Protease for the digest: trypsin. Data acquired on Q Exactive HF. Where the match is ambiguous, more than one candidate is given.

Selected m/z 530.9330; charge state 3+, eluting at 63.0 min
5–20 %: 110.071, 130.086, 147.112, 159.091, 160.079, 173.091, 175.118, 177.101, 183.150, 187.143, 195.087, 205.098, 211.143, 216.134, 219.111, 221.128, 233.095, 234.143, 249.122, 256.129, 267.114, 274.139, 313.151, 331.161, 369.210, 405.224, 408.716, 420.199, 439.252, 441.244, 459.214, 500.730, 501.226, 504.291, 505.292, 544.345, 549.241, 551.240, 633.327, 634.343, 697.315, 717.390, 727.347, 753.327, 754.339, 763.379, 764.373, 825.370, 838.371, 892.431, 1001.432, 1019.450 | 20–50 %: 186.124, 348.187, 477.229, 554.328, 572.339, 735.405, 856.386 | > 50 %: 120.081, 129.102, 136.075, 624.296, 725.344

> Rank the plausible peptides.
GKTATIYMTFENSK, 99%

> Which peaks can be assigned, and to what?
120.081 = immonium F | 129.102 = y1-H2O | 130.086 = y1-NH3 | 136.075 = immonium Y | 147.112 = y1 | 173.091 = internal TA | 186.124 = b2 | 205.098 = internal MT-CO | 216.134 = y2-H2O | 221.128 = b5-H2O 2+ | 233.095 = internal MT | 234.143 = y2 | 249.122 = internal TF | 256.129 = internal TAT-H2O | 274.139 = internal TAT | 331.161 = y3-NH3 | 348.187 = y3 | 441.244 = b5-H2O | 459.214 = y4-H2O | 477.229 = y4 | 501.226 = y8-H2O 2+ | 544.345 = a6 | 554.328 = b6-H2O | 572.339 = b6 | 624.296 = y5 | 717.390 = b7-H2O | 725.344 = y6 | 735.405 = b7 | 838.371 = y7-H2O | 856.386 = y7 | 1001.432 = y8-H2O | 1019.450 = y8

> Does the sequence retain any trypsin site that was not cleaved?
Number missed: 1, directly after K2.